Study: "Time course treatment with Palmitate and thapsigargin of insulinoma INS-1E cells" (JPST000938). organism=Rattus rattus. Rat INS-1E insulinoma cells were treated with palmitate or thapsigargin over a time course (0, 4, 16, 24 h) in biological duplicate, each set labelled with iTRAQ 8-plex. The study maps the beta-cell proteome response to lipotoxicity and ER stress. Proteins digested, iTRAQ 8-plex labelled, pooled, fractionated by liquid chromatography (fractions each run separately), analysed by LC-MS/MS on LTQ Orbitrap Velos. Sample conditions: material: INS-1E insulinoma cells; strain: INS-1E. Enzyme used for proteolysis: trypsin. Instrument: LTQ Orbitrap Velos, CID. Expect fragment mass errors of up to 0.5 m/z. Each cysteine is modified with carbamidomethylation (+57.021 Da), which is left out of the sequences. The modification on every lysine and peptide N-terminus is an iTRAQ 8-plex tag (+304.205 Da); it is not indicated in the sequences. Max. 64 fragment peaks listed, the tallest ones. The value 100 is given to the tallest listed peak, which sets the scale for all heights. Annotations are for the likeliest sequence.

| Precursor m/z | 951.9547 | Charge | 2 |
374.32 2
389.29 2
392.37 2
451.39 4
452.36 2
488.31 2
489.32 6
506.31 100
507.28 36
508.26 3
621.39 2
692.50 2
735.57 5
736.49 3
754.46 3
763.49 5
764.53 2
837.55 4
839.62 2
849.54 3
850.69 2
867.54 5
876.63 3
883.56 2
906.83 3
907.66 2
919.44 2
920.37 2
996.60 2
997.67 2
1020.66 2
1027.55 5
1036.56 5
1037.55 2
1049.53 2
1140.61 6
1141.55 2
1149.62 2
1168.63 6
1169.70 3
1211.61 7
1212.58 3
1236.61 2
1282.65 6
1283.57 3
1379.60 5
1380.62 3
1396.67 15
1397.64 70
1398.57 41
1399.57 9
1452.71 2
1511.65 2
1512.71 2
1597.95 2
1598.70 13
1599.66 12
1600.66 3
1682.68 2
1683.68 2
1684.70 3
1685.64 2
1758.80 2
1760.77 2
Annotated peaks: 392.37 is b1, 488.31 is y4-H2O, 506.31 is y4, 621.39 is y5, 754.46 is b4, 763.49 is y7, 764.53 is y7 isotope, 849.54 is b5-H2O, 867.54 is b5, 876.63 is y8, 1027.55 is b6, 1036.56 is y9, 1037.55 is y9 isotope, 1140.61 is b7, 1141.55 is b7 isotope, 1149.62 is y10, 1211.61 is b8, 1212.58 is b8 isotope, 1282.65 is b9, 1283.57 is b9 isotope, 1396.67 is y12, 1397.64 is b10, 1398.57 is b10 isotope, 1511.65 is y13, 1512.71 is y13 isotope
What it could be:
* SDCSLCLAADPAYR: firm, 99%
Modifications: only the fixed ones | Molecular formula: C72[13C]7H127N22[15N]O27S2 | Monoisotopic mass: 1901.8918 Da | Error: +1.6 ppm | Backbone bonds with an ion: 9 of 13 | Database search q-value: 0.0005 | From protein: Plexin-B2 (Plxnb2, A6K7K6) | Residues: 767-780 | Measured neutral mass: 1901.895 Da | Residues whose order the peaks leave open: C3-S4, P11-R14